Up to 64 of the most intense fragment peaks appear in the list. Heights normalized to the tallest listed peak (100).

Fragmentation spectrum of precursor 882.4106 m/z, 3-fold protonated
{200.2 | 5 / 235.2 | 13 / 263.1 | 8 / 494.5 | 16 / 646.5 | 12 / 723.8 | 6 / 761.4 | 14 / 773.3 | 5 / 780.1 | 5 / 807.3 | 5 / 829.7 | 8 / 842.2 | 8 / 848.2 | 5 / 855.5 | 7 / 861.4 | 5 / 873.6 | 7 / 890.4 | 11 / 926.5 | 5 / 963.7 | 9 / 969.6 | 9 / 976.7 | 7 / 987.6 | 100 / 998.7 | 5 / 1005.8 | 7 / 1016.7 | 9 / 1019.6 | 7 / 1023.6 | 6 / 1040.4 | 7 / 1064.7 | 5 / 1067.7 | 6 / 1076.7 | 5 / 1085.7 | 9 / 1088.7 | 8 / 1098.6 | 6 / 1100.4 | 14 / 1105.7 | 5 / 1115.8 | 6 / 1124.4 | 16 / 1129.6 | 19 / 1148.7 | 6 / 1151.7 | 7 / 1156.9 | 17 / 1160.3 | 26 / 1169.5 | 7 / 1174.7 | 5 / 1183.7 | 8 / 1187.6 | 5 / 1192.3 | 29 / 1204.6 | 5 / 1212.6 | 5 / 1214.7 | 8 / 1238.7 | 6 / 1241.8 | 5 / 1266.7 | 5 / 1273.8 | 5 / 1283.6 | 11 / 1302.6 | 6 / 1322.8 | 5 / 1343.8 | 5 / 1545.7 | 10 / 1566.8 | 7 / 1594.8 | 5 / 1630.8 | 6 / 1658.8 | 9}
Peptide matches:
#1 VYAGGSARDM[Oxidation]YDENLPEDTVSAIR [fairly confident, 90%]
Chemical formula: C111H173N31O42S
Error: +0.9 ppm
Matched intensity: 50%
Bonds covered: 12 of 23
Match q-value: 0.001
Order taken from the database: G4-Y11, T19-V20, S21-R24
Peak annotations:
235.2 → a(2)
263.1 → b(2)
494.5 → y(9)++
646.5 → y(6)
761.4 → y(7)
773.3 → b(14)++
829.7 → b(15)++
890.4 → y(8)
969.6 → y(9)-H2O
987.6 → y(9)
1100.4 → b(20)++
1156.9 → y(21)++
1169.5 → b(11)-H2O
1187.6 → b(11)
1192.3 → y(22)++
1214.7 → y(11)
1273.8 → y(23)++
1302.6 → b(12)
1343.8 → y(12)
1545.7 → b(14)
1658.8 → b(15)

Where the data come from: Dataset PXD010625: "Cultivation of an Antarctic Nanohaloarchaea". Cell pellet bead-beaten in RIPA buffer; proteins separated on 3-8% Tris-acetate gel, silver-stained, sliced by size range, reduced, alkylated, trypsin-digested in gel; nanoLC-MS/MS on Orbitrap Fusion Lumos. The sample: run type: fraction series; organism: Candidatus Nanohaloarchaeum antarcticus with Halorubrum lacusprofundi (enrichment co-culture); material: cells (whole cell protein extract); extract: SDS-PAGE gel slice, in-gel trypsin digest; fraction: gel slice 52-95 kDa. Digestion was done with trypsin. These spectra were measured on Orbitrap Fusion Lumos. Fragment m/z values are accurate only to about 0.5.